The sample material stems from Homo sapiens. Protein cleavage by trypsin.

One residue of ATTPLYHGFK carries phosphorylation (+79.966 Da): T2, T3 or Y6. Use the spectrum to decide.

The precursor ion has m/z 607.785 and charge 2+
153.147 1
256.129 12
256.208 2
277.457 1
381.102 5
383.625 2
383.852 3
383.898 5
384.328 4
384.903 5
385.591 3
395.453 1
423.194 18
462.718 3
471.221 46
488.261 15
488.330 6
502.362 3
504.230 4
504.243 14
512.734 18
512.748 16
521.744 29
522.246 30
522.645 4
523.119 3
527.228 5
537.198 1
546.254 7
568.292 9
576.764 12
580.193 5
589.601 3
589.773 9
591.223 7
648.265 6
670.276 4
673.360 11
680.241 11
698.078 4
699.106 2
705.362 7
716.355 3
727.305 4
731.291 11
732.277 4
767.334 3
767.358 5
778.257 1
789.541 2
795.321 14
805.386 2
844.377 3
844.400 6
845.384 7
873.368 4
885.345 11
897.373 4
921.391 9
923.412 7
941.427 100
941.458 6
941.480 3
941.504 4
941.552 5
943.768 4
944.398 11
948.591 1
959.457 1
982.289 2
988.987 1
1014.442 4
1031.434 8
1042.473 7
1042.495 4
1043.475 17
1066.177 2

Y6 carries the modification: ATTPLY[+79.9663]HGFK. The evidence from y7^2 at 471.221, y5 at 731.291 and y7 at 941.427 fits Y6 and not T3. Localization to Y6 is in line with y7^2 at 471.221, y8^2 at 521.744 and y7 at 941.427; localization to T2 is not.

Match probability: 99%
Fragment annotation:
mz,ion
256.129,b3-H2O
471.221,y7^2
488.261,y4
512.734,y8-H2O^2
521.744,y8^2
522.246,y8^2 iso1
727.305,b6
731.291,y5
795.321,internal PLY[+79.9663]HGF
844.377,y6
921.391,b8
941.427,y7
1042.473,y8